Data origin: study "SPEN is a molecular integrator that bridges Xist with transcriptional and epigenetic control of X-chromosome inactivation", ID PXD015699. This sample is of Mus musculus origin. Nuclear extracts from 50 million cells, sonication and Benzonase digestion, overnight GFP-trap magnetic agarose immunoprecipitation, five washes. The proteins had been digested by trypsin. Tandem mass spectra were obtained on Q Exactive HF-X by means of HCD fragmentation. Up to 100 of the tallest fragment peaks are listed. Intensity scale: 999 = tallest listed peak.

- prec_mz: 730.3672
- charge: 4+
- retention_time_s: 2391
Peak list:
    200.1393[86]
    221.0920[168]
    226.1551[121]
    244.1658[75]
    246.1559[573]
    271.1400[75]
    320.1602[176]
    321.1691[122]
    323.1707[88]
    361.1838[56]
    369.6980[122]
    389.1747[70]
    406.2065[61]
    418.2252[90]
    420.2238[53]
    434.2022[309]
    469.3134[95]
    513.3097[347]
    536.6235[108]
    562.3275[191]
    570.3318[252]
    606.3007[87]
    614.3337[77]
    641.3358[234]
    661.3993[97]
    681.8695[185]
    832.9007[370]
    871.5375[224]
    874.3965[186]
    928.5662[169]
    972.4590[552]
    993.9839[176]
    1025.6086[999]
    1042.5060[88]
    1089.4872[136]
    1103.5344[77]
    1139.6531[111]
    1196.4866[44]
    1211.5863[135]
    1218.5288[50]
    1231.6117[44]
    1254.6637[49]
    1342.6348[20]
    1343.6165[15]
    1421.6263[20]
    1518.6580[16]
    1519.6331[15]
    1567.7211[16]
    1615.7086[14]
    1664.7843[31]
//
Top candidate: KQQQQPPPPPQPPQMPEGSADGEPKPK
Reliability: high
Modifications: none
Theoretical neutral mass: 2917.4392 Da
Precursor mass error: +0.2 ppm
Bonds covered: 10 of 26
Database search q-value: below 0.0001
Protein: Transcription factor 20 (Tcf20, Q9EPQ8)
Measured neutral mass: 2917.440 Da
Fragment matches: y16^2 = 832.9007, b5 = 641.3358, y19^2 = 993.9839, y12 = 1211.5863, b5^2 = 321.1691, b6^2 = 369.6980, y2-H2O = 226.1551, y4 = 469.3134, b7^2 = 418.2252, internal-QPP = 323.1707, y20^2 = 1042.5060, y12^2 = 606.3007, internal-PPPPPQ = 614.3337, y2 = 244.1658, b6-NH3^2 = 361.1838, internal-QPPP = 420.2238, b11 = 1254.6637, y16 = 1664.7843, y13 = 1342.6348, y15 = 1567.7211